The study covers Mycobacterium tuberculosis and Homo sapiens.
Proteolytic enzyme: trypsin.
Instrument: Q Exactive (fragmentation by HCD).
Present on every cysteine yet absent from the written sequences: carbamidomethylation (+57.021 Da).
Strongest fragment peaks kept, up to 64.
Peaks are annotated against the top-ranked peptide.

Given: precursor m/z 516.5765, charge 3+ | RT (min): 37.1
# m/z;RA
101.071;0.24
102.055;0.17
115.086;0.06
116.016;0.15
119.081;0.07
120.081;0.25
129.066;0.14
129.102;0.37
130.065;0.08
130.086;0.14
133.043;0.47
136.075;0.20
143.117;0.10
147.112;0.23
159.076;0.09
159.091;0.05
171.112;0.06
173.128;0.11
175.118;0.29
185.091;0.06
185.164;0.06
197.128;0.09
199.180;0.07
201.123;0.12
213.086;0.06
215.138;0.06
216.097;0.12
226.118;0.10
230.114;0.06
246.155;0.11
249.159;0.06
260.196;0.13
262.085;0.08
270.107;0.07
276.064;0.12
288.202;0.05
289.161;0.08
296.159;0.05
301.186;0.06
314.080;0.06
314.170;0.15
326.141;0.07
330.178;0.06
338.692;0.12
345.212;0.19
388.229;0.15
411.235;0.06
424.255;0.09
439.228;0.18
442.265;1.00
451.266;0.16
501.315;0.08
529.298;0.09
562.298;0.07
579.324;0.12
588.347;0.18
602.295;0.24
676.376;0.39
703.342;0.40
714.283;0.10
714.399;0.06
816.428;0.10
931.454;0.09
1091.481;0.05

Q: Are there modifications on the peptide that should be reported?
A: Negative.

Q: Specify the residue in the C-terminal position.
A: K (lysine).

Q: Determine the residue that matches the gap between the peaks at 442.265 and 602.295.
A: The separation is 160.030, consistent with cysteine (C) with carbamidomethylation at residue mass 160.031.

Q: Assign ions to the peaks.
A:
147.112 → y1+
345.212 → y3+
442.265 → y4+
602.295 → y5+
703.342 → y6+
816.428 → y7+
931.454 → y8+
1091.481 → y9+
129.066 → b2+
230.114 → b3+
129.102 → y1-H2O+
130.086 → y1-NH3+
424.255 → y4-H2O+
439.228 → b6-H2O+
714.283 → b8-H2O+
101.071 → a2+
216.097 → internal-TGG
296.159 → internal-PPT
133.043 → immonium C(cam)

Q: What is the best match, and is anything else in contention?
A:
#1 GATGGLCDLTCPPTK | almost certain, 99%